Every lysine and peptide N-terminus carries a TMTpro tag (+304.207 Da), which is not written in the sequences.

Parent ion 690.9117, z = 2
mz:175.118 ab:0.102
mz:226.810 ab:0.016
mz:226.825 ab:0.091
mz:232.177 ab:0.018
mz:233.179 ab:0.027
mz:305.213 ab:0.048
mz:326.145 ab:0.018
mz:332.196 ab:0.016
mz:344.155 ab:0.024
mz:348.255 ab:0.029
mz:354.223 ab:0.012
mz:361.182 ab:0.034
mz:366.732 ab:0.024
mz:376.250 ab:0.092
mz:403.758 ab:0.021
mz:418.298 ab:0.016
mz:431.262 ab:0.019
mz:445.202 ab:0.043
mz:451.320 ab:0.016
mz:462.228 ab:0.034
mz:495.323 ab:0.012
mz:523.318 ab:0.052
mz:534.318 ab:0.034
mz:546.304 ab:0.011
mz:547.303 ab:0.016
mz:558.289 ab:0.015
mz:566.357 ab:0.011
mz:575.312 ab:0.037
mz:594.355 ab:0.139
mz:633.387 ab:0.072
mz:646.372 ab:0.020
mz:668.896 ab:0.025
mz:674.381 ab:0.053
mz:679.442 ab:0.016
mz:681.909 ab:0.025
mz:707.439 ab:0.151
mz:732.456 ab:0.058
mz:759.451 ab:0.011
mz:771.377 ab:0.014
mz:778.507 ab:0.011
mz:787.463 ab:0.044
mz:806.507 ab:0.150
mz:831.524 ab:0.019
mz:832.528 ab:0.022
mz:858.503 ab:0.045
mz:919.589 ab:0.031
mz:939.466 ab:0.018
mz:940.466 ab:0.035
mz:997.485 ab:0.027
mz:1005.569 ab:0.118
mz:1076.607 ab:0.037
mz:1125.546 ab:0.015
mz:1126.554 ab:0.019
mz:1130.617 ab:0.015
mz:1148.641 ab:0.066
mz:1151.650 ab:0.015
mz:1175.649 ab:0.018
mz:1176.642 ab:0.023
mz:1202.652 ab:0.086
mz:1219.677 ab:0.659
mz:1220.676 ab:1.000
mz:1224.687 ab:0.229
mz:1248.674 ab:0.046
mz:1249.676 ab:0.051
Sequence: AFAIVITGER (high, 99%)
PTMs: only the fixed ones; Backbone bonds with an ion: 8 of 9; Residues the ladder does not order: G8-E9
Marked peaks:
mz:175.118 ab:0.102 = y1
mz:226.810 ab:0.016 = ?
mz:226.825 ab:0.091 = ?
mz:232.177 ab:0.018 = ?
mz:233.179 ab:0.027 = ?
mz:305.213 ab:0.048 = tag ion
mz:326.145 ab:0.018 = ?
mz:332.196 ab:0.016 = internal FAI
mz:344.155 ab:0.024 = y3-NH3
mz:348.255 ab:0.029 = a1
mz:354.223 ab:0.012 = ?
mz:361.182 ab:0.034 = y3
mz:366.732 ab:0.024 = ?
mz:376.250 ab:0.092 = b1
mz:403.758 ab:0.021 = ?
mz:418.298 ab:0.016 = ?
mz:431.262 ab:0.019 = internal FAIV
mz:445.202 ab:0.043 = y4-NH3
mz:451.320 ab:0.016 = ?
mz:462.228 ab:0.034 = y4
mz:495.323 ab:0.012 = a2
mz:523.318 ab:0.052 = b2
mz:534.318 ab:0.034 = ?
mz:546.304 ab:0.011 = ?
mz:547.303 ab:0.016 = ?
mz:558.289 ab:0.015 = y5-NH3
mz:566.357 ab:0.011 = a3
mz:575.312 ab:0.037 = y5
mz:594.355 ab:0.139 = b3
mz:633.387 ab:0.072 = ?
mz:646.372 ab:0.020 = ?
mz:668.896 ab:0.025 = ?
mz:674.381 ab:0.053 = y6
mz:679.442 ab:0.016 = a4
mz:681.909 ab:0.025 = parent-H2O++
mz:707.439 ab:0.151 = b4
mz:732.456 ab:0.058 = ?
mz:759.451 ab:0.011 = ?
mz:771.377 ab:0.014 = ?
mz:778.507 ab:0.011 = a5
mz:787.463 ab:0.044 = y7
mz:806.507 ab:0.150 = b5
mz:831.524 ab:0.019 = ?
mz:832.528 ab:0.022 = ?
mz:858.503 ab:0.045 = y8
mz:919.589 ab:0.031 = b6
mz:939.466 ab:0.018 = ?
mz:940.466 ab:0.035 = ?
mz:997.485 ab:0.027 = ?
mz:1005.569 ab:0.118 = y9
mz:1076.607 ab:0.037 = ?
mz:1125.546 ab:0.015 = ?
mz:1126.554 ab:0.019 = ?
mz:1130.617 ab:0.015 = ?
mz:1148.641 ab:0.066 = ?
mz:1151.650 ab:0.015 = ?
mz:1175.649 ab:0.018 = ?
mz:1176.642 ab:0.023 = ?
mz:1202.652 ab:0.086 = ?
mz:1219.677 ab:0.659 = ?
mz:1220.676 ab:1.000 = ?
mz:1224.687 ab:0.229 = ?
mz:1248.674 ab:0.046 = ?
mz:1249.676 ab:0.051 = ?
Probably mixed in: TQVVVLGAGPAGYSAAFR (3+), giving 534.318: b2, 633.387: b3, 732.456: b4, 771.377: y7, 831.524: b5, 939.466: y9

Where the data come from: Proteins were proteolysed with trypsin. The data come from Orbitrap Fusion Lumos.